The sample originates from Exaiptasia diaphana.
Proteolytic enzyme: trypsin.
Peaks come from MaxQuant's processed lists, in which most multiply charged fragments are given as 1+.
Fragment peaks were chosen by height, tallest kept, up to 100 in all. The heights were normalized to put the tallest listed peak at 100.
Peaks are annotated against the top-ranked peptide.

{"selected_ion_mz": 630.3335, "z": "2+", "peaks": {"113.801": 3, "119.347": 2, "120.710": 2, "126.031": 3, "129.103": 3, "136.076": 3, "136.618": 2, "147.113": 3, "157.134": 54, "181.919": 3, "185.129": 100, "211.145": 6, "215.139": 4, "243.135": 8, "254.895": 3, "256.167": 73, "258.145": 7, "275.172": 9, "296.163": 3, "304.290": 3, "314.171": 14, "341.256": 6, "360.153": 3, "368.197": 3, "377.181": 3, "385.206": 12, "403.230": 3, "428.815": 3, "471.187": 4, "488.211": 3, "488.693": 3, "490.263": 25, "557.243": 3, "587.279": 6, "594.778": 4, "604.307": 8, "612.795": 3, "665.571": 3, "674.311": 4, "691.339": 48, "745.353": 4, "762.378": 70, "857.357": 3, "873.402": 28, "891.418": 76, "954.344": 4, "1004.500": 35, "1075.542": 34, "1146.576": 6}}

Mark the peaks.
147.113 y1 +K
275.172 y2 +Q
403.230 y3 +Q
490.263 y4 +S
604.307 y5 +N
691.339 y6 +S
762.378 y7 +A
891.418 y8 +E
1004.500 y9 +L
1075.542 y10 +A
1146.576 y11 +A
185.129 b2 +IA
256.167 b3 +A
129.103 y1-H2O
258.145 y2-NH3
587.279 y5-NH3
674.311 y6-NH3
745.353 y7-NH3
873.402 y8-H2O
157.134 a2
215.139 internal-LE-CO
243.135 internal-LE
296.163 internal-ALE-H2O
314.171 internal-ALE
360.153 internal-ASNS
385.206 internal-AALE

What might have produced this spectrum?
1. IAALEASNSQQK (confidence 0.99)